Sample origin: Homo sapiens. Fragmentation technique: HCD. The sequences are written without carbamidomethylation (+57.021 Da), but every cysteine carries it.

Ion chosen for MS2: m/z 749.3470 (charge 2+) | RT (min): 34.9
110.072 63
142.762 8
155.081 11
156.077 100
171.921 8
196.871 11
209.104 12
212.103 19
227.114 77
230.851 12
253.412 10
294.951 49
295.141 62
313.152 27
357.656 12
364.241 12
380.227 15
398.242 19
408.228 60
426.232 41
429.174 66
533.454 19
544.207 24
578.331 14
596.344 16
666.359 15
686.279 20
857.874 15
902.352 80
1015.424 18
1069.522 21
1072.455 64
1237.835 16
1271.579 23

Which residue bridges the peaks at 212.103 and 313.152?
A difference of 101.049 is observed; it matches threonine (T), residue mass 101.048.

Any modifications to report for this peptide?
No modification to report.

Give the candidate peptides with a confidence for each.
PGGTLGLSEAADSDAH
ID confidence: 0.99

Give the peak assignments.
156.077 y1, 902.352 y9, 227.114 y2, 429.174 y4, 1072.455 y11, 110.072 imm(H), 295.141 b4-H2O, 408.228 b5-H2O, 426.232 b5, 313.152 b4, 544.207 y5, 1271.579 b14, 1069.522 b12, 686.279 y7, 212.103 b3, 398.242 a5, 1015.424 y10, 596.344 b7, 578.331 b7-H2O, 209.104 y2-H2O, 155.081 b2